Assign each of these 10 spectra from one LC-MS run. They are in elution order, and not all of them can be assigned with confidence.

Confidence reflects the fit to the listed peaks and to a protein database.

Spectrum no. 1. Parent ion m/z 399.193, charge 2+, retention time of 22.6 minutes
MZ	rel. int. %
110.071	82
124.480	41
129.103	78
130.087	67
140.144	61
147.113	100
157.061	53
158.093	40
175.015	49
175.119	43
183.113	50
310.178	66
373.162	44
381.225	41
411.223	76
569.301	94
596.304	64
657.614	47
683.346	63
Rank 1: NSGQTYK
Assignment confidence: 0.90
Modified residues: none
Calculated mass: 796.3715 Da
Peak labels: y1 (147.11), y1-H2O (129.10), y3 (411.22), y1-NH3 (130.09), y2 (310.18), y5 (596.30), y6 (683.35)

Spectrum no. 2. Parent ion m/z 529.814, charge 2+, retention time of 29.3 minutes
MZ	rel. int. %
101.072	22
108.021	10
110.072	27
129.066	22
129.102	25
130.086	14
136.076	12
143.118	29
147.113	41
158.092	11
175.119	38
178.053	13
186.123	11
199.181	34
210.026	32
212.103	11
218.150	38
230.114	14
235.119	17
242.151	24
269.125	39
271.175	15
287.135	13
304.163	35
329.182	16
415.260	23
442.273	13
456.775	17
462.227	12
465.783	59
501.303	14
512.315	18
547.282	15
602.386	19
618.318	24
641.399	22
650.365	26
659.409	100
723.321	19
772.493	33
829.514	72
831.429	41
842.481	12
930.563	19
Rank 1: QTVALGQITK
Assignment confidence: 0.65
Peak labels: y6 (659.41), y8 (829.51), y9++ (465.78), y1 (147.11), y1-H2O (129.10), internal-ALG (242.15), y8++ (415.26), a1 (101.07), y6-H2O (641.40), y9 (930.56), y9-H2O++ (456.78), b3 (329.18), b2 (230.11), y1-NH3 (130.09), b2-H2O (212.10)

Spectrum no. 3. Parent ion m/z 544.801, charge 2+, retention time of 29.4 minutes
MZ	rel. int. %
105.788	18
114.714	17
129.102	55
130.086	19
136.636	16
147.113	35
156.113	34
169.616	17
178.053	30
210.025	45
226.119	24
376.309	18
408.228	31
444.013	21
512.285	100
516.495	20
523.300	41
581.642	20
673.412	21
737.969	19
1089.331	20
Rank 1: unidentified

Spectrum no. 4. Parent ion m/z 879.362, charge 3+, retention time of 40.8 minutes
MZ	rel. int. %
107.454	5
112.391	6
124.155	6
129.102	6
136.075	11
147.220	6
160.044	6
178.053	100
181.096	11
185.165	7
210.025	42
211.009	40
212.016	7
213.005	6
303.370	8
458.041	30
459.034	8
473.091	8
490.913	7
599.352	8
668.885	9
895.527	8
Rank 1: no reliable match

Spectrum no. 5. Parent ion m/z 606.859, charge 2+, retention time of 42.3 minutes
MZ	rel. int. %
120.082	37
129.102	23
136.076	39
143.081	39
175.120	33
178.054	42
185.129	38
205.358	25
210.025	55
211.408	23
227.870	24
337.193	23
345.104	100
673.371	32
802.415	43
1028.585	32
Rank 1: AILLEHVVYR
Assignment confidence: 0.80
Peak labels: y6 (802.42), imm. Y (136.08), b2 (185.13), y1 (175.12), y8 (1028.59), y5 (673.37), y5++ (337.19)

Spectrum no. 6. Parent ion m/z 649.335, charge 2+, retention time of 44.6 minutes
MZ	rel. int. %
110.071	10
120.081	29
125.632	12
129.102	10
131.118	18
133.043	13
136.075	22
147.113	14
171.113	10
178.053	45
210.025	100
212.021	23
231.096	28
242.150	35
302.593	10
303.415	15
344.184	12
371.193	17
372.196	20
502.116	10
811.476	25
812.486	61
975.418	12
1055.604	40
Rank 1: not identified

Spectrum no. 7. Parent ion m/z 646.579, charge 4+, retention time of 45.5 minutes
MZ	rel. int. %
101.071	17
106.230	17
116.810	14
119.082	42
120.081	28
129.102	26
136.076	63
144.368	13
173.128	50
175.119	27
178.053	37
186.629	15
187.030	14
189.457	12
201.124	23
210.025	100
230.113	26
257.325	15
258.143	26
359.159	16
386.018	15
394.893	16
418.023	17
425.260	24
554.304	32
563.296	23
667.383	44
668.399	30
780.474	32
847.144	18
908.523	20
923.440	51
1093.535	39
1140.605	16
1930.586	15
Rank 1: TQELGHPM[Oxidation]ATTVYTEQLLELHR
Assignment confidence: 0.90
Modified residues: oxidation on M8
Calculated mass: 2582.2799 Da
Peak labels: imm. Y (136.08), y5 (667.38), y6 (780.47), y4 (554.30), y1 (175.12), b2 (230.11), y3 (425.26), y7 (908.52), imm. Q (101.07), b3 (359.16)

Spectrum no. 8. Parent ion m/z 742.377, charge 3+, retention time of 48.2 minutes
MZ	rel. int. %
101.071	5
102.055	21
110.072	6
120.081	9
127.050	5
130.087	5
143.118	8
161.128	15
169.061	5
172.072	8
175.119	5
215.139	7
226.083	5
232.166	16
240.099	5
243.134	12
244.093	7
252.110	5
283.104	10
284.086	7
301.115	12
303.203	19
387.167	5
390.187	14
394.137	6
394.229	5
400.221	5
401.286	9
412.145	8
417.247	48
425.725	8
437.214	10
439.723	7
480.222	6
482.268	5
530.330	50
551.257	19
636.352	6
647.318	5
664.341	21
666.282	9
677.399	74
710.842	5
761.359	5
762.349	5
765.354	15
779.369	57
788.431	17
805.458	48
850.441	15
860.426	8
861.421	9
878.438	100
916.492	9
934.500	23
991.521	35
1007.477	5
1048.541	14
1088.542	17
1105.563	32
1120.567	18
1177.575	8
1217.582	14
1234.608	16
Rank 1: ENKTLYELEEHIPPDLER
Assignment confidence: 0.65
Peak labels: b7 (878.44), y3 (417.25), b8 (991.52), y9 (1105.56), a1 (102.06), b9 (1120.57), y9-NH3 (1088.54), y10 (1234.61), y17++ (1048.54), y10-NH3 (1217.58), b7-H2O (860.43), b7++ (439.72), b2 (244.09), imm. H (110.07), y3-NH3 (400.22), b2-H2O (226.08), y1 (175.12)

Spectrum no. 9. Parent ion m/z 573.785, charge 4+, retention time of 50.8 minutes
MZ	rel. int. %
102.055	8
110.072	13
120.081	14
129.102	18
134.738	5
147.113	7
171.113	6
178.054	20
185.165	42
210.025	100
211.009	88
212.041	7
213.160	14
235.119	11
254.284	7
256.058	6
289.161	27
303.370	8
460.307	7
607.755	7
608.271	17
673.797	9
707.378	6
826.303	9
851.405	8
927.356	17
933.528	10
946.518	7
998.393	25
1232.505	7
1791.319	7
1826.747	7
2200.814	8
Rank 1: unidentified

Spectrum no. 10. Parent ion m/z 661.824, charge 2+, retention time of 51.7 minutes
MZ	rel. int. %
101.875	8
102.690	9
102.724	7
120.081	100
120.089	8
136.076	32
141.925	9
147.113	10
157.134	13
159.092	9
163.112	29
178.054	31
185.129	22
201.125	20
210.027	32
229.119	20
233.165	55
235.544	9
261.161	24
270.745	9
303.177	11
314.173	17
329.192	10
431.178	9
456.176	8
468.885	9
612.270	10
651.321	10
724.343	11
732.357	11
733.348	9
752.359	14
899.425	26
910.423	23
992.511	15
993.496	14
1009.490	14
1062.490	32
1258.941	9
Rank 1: FLYFTNENFK
Assignment confidence: 0.90
Modified residues: none
Calculated mass: 1321.6343 Da
Peak labels: imm. F (120.08), a2 (233.17), y8 (1062.49), imm. Y (136.08), y7 (899.43), b2 (261.16), y6 (752.36), y1 (147.11), y5 (651.32)

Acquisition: The digest was prepared with trypsin. Spectra were recorded on Q Exactive using HCD fragmentation.